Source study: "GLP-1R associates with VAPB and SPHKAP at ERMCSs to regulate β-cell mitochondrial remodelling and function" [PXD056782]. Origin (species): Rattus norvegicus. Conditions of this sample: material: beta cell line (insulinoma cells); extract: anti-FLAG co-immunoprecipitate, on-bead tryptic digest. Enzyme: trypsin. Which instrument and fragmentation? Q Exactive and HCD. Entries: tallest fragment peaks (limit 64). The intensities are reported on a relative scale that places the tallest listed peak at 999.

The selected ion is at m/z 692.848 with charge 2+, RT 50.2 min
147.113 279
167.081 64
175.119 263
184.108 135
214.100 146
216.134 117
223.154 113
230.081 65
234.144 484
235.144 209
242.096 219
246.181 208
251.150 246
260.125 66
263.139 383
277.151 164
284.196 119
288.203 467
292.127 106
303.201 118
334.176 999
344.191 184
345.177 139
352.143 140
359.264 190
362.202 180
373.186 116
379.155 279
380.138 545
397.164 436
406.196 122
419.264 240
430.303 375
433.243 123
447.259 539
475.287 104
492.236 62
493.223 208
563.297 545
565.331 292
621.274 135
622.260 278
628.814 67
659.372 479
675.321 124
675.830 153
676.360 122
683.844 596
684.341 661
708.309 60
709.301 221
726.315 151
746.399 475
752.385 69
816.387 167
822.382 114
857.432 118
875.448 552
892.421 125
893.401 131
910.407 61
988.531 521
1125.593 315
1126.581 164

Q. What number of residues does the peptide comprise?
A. Peptide length = 12 residues.

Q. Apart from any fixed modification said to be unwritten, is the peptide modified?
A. Negative.

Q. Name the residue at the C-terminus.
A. Lysine, written K.

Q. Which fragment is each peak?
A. y1 +K = 147.113 | y2 +S = 234.144 | y3 +Q = 362.202 | y4 +L = 475.287 | y6 +PS = 659.372 | y7 +S = 746.399 | y8 +E = 875.448 | y9 +L = 988.531 | y10 +H = 1125.593 | y10^2 = 563.297 | y11^2 +M = 628.814 | b3 +QMH = 397.164 | b6 +LES = 726.315 | b8 +PS = 910.407 | y2-H2O = 216.134 | y3-H2O = 344.191 | y3-NH3 = 345.177 | y8-H2O = 857.432 | b2-H2O = 242.096 | b3-H2O = 379.155 | b3-NH3 = 380.138 | b4-H2O = 492.236 | b4-NH3 = 493.223 | b5-H2O = 621.274 | b5-NH3 = 622.260 | b6-H2O = 708.309 | b6-NH3 = 709.301 | p-H2O^2 = 683.844 | internal-HL-CO = 223.154 | internal-HL = 251.150 | p-H2O^2 M+1 = 684.341

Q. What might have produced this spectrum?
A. QMHLESPSLQSK (confidence 0.99)

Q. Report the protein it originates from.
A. Serine/arginine repetitive matrix 2 (Srrm2, A0A8I6A2Y2), residues 1045 to 1056.

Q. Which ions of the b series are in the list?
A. b3, b6 and b8.

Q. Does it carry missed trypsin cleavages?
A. There are none.